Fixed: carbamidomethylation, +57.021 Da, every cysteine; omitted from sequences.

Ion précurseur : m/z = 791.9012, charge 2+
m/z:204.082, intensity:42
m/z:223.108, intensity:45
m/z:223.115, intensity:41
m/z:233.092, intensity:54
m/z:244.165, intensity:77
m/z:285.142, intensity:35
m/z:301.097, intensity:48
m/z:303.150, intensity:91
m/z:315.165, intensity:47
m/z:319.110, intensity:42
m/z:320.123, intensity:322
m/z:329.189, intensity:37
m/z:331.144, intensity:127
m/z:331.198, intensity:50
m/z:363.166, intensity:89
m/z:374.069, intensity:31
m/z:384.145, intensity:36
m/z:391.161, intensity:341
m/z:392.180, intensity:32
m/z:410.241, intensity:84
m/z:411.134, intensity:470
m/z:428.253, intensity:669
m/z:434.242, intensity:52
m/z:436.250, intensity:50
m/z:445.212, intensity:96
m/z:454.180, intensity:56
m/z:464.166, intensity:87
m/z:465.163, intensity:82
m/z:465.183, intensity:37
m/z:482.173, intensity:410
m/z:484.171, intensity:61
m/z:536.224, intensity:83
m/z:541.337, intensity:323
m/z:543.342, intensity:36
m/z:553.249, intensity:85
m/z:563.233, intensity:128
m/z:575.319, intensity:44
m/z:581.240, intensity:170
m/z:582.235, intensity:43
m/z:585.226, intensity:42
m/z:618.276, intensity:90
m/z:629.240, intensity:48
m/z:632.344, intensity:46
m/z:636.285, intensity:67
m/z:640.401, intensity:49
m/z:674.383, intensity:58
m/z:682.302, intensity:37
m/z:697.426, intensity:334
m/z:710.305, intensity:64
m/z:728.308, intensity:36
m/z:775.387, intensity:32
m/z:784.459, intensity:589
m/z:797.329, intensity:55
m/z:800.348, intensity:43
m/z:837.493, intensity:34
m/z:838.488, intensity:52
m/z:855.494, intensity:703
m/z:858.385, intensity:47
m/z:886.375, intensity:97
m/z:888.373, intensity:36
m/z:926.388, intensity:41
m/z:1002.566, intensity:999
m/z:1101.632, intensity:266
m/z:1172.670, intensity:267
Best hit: SYCAVFASGVLPSPK (99%)
Molecular formula: C72H111N17O21S
Error: +1.1 ppm
Bond coverage: 11 of 14
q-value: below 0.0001
Observed mass: 1581.788 Da
Stretches of unproven order: S1-C3, P14-K15
Marked peaks:
y10+: 1002.566
y9+: 855.494
y4+: 428.253
y8+: 784.459
b3+: 411.134
b4+: 482.173
y7+: 697.426
y5+: 541.337
y12+: 1172.670
y11+: 1101.632
b5+: 581.240
b5-H2O+: 563.233
int. CAV: 331.144
b8+: 886.375
int. FASG: 363.166
y4-H2O+: 410.241
y2+: 244.165
b6-H2O+: 710.305
b2-H2O+: 233.092
y3+: 331.198
y6+: 640.401
a8+: 858.385
int. ASGV: 315.165
a2+: 223.108
b6+: 728.308
y9-H2O+: 837.493

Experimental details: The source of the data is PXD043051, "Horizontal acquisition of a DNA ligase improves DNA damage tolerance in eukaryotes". Origin (species): Adineta vaga. The sample: material: whole animal soluble protein extract. The protease used was trypsin. These spectra were measured on timsTOF Pro.